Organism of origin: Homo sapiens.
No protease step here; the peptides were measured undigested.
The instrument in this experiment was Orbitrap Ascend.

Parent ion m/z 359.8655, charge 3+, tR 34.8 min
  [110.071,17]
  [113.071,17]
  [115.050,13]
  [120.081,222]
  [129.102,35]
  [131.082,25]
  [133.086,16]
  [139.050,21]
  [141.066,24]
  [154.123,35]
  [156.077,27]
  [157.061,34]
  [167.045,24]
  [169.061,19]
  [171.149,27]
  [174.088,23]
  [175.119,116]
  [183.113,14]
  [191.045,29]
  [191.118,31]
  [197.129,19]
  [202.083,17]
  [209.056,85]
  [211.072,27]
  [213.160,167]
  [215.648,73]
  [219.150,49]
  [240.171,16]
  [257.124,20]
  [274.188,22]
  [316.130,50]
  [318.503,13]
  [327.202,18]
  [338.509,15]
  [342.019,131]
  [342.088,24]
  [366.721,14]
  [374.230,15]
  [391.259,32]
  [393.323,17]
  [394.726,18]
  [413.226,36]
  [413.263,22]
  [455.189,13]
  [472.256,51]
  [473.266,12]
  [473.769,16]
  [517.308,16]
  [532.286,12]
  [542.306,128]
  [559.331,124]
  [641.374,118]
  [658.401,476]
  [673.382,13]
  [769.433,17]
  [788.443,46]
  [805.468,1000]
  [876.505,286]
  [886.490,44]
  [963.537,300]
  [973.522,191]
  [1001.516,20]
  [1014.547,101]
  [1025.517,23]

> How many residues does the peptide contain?
9 residues.

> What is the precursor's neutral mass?
Taking the proton mass 1.00728 off the m/z and then multiplying by 3 gives 1076.575 Da.

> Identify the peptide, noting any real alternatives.
  NSAFVERVR, probability 99%

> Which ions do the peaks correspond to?
175.12	y1
274.19	y2
215.65	y3^2+
559.33	y4
658.40	y5
805.47	y6
876.51	y7
963.54	y8
202.08	b2
413.26	y3-17
542.31	y4-17
641.37	y5-17
788.44	y6-17
394.73	y6-17^2+
473.27	y8-18^2+
174.09	a2
532.29	int(FVER)
120.08	immonium F

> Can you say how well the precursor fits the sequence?
Expected m/z 359.8648; deviation +1.8 ppm.